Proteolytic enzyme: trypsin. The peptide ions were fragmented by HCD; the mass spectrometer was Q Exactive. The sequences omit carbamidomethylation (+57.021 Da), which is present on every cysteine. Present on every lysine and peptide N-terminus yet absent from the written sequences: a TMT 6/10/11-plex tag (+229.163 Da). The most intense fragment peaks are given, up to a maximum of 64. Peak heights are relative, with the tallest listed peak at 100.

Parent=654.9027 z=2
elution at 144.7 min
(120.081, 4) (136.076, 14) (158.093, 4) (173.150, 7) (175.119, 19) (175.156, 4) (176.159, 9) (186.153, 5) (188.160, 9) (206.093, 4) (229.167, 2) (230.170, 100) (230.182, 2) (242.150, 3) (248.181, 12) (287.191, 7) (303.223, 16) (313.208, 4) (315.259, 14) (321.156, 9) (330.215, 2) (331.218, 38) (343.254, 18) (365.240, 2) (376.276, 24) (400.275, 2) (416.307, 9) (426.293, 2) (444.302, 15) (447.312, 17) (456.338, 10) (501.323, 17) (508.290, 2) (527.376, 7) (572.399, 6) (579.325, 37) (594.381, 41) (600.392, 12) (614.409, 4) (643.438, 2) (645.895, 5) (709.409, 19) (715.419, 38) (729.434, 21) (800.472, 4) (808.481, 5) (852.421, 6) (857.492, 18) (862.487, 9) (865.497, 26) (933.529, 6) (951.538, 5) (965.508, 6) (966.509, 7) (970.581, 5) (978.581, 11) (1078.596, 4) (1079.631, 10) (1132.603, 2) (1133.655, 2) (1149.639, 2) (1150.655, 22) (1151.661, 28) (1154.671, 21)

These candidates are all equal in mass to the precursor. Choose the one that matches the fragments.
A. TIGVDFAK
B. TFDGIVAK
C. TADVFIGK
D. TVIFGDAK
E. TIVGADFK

A

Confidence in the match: 99%
Fragment assignments:
120.081	Imm-F
230.170	whole tag
303.223	a1
331.218	b1
376.276	y1
416.307	a2
426.293	b2-18
444.302	b2
447.312	y2
501.323	b3
572.399	a4
594.381	y3
600.392	b4
645.895	prec-18^2+
709.409	y4
715.419	b5
808.481	y5
862.487	b6
865.497	y6
933.529	b7
978.581	y7
Probably co-isolated: LLASDAGLYR, charge 2, m/z 654.38; its peaks: y1 175.119, b2 456.338, y4 508.290, b3 527.376, y5 579.325, b4 614.409, b5 729.434, b6 800.472, y8 852.421, b7 857.492, y9 965.508, b8 970.581